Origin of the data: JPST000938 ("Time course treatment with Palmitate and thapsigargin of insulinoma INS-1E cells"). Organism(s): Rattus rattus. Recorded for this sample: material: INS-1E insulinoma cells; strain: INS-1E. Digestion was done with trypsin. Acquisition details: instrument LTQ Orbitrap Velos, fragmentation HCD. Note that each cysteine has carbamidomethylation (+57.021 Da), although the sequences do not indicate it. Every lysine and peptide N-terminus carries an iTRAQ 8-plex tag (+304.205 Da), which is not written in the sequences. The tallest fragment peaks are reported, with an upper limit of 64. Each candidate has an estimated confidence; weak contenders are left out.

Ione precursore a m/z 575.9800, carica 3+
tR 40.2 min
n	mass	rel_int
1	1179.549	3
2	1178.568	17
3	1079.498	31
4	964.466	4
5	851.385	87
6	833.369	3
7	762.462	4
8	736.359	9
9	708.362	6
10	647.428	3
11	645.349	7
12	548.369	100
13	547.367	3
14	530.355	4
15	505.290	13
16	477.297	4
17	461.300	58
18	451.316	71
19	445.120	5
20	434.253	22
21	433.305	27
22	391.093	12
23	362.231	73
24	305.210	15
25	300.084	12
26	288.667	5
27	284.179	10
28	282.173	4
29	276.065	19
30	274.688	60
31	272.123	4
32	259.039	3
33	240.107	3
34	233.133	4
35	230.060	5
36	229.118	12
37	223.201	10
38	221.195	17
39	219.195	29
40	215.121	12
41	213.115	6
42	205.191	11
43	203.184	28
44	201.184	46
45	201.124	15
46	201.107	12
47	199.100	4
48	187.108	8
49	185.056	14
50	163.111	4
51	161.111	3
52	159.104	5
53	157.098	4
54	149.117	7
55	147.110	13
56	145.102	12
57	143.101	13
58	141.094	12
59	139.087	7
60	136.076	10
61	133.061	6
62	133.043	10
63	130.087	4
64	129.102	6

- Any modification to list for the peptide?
  No, none to report.

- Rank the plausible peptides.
    GVDCDIDVPK - 99%

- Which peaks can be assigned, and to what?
  548.37: y2, 851.39: b5, 362.23: b1, 451.32: y1, 274.69: y2^2, 461.30: b2, 1079.50: b7, 433.31: a2, 276.07: int(DC), 1178.57: b8, 305.21: intact tag, 201.12: int(DI-28), 229.12: int(DI), 391.09: int(DCD), 133.04: imm C(cam), 736.36: b4, 708.36: a4, 964.47: b6, 762.46: y4, 530.36: y2-18, 833.37: b5-18

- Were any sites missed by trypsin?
  No, none.

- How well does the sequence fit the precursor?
  The m/z should be 575.9816 in theory, so the error is -2.7 ppm.

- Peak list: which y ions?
  y1, y2 and y4.

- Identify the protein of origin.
  Tyrosine-protein phosphatase non-receptor type 11 (Ptpn11, P41499, Rattus norvegicus), residues 483 to 492 (not unique: other genes encoding it, 1).